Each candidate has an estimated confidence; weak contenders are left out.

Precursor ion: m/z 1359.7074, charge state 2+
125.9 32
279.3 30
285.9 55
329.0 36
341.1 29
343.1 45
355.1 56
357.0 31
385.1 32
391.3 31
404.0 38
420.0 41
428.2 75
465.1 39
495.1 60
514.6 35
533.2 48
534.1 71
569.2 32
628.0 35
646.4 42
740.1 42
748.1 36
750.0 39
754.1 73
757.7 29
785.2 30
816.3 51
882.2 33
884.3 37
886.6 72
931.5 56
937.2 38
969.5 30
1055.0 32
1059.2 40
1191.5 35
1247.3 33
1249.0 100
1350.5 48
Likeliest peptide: IAGIDVATNSTDISNIINEMIIC[Carbamidomethyl]IK, possible
Neutral mass: 2717.400 Da
Interpreted peaks: b(4) 355.1 | precursor-H2O^2 1350.5 | y(4) 533.2 | y(5) 646.4 | y(3) 420.0 | b(6) 569.2

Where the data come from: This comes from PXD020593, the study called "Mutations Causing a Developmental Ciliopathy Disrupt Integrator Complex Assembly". Organisms in this study: Drosophila melanogaster and Homo sapiens. Recorded for this sample: strain: S2. Proteins were cut into peptides with trypsin. Instrument of acquisition: Orbitrap Fusion. Fragment tolerance: 0.5 m/z.